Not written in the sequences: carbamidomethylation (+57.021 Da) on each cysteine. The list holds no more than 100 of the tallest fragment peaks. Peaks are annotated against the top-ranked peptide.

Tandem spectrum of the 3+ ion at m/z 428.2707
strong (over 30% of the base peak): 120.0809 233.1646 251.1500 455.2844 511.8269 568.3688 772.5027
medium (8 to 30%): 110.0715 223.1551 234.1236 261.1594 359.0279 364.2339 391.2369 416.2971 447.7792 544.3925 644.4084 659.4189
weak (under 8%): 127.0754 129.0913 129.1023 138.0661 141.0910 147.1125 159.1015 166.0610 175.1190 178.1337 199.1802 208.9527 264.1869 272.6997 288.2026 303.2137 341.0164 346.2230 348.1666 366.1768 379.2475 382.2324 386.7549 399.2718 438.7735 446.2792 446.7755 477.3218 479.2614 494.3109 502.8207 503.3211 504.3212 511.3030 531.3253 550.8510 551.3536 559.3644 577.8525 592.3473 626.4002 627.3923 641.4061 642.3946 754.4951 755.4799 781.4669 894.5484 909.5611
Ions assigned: 147.1125: y1 | 303.2137: y2 | 416.2971: y3 | 544.3925: y4 | 272.6997: y4++ | 659.4189: y5 | 772.5027: y6 | 386.7549: y6++ | 909.5611: y7 | 455.2844: y7++ | 511.8269: y8++ | 568.3688: y9++ | 379.2475: y9+++ | 261.1594: b2 | 511.3030: b4 | 129.1023: y1-H2O | 399.2718: y3-NH3 | 264.1869: y4-NH3++ | 641.4061: y5-H2O | 642.3946: y5-NH3 | 754.4951: y6-H2O | 755.4799: y6-NH3 | 446.2792: y7-H2O++ | 446.7755: y7-NH3++ | 502.8207: y8-H2O++ | 559.3644: y9-H2O++ | 233.1646: a2 | 223.1551: internal-LH-CO | 251.1500: internal-LH | 364.2339: internal-LLH | 366.1768: internal-HLD | 479.2614: internal-LHLD | 110.0715: imm(H) | 120.0809: imm(F) | 503.3211: y8-H2O++ 13C
Possible sequences: {"FLLHLDKIRK": "99%"}
Mods: none
Elemental formula: C61H103N17O13
Matched intensity: 81%
Bond coverage: 9 of 9
Source protein: Carnosine N-methyltransferase (CARNMT1, Q8N4J0)
Position in protein: 105-114
Observed mass: 1281.790 Da
Residues whose order the peaks leave open: none

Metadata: organism=Homo sapiens. Ions fragmented via HCD.